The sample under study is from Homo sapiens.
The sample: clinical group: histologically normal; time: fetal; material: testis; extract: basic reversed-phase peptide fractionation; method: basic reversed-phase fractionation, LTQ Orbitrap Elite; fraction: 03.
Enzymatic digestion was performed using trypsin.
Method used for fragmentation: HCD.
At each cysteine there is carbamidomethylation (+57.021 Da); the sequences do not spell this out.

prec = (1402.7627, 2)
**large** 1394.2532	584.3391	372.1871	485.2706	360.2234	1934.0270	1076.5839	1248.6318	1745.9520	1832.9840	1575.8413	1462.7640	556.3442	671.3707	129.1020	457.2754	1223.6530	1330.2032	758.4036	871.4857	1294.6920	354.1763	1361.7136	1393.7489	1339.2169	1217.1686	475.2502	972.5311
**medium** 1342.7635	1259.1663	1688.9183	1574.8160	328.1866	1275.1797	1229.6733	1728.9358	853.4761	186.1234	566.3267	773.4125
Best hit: AGKDLVSSLTSGLLTIGDRFGGALDAAAK [secure, 99%]
PTMs: none | Intensity explained: 88% | Source protein: ATP-citrate synthase (ACLY, P53396) | Location: 916-944 | Species: Homo sapiens | Order not fixed by the main ion series: A1-D4, G17-D18, R19-F20, G21-L24, A26-K29
Fragment ions:
y1-H2O+	129.1020
int(GK)	186.1234
int(DLV)	328.1866
b4-H2O+	354.1763
y4+	360.2234
b4+	372.1871
a5+	457.2754
y5+	475.2502
b5+	485.2706
a6+	556.3442
b6-H2O+	566.3267
b6+	584.3391
b7+	671.3707
b8+	758.4036
y9+	773.4125
b9-H2O+	853.4761
b9+	871.4857
b10+	972.5311
y11+	1076.5839
y25++	1217.1686
b13+	1229.6733
y13+	1248.6318
b14+	1342.7635
y14+	1361.7136
prec-H2O++	1393.7489
prec-NH3++	1394.2532
y15+	1462.7640
y16+	1575.8413
y17+	1688.9183
b18+	1728.9358
y18+	1745.9520
y19+	1832.9840
y20+	1934.0270